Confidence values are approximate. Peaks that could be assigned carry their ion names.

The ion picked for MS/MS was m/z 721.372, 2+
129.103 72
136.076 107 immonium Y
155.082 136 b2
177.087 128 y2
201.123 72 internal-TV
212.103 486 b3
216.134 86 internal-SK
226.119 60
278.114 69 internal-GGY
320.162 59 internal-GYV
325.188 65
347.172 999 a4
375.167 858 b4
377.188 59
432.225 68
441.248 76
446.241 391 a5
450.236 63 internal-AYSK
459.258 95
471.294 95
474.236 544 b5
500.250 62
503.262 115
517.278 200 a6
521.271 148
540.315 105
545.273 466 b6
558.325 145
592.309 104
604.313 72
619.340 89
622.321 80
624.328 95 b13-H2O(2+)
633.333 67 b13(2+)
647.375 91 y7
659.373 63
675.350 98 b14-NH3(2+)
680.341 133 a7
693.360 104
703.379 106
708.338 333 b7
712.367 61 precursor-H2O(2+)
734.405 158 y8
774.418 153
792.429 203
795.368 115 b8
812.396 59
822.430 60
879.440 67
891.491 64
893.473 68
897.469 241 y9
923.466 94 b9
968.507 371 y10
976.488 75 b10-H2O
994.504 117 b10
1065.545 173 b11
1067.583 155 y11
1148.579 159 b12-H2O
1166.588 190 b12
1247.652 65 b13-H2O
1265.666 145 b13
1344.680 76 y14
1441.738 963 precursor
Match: PGGYVAYSKAATVTG - confident
Theoretical neutral mass: 1440.7249 Da
Intensity explained: 78%
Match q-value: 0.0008
From protein: Transferrin receptor protein 1 (TFRC, P02786)
Protein positions: 216-230
Precursor neutral mass: 1440.729 Da
Order not fixed by the main ion series: T14-G15

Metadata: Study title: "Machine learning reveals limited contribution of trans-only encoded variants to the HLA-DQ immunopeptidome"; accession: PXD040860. Sample: Homo sapiens. The sample: run type: fraction series; strain: IHW09090; material: HLA-homozygous B lymphoblastoid cells; medium: RPMI with 15% fetal bovine serum and sodium pyruvate; extract: HLA-DQ-bound peptides (SPVL3 antibody affinity eluate); fraction: RP-HPLC fraction 18. Protease treatment was omitted before the peptides were measured. Recorded on TripleTOF 5600.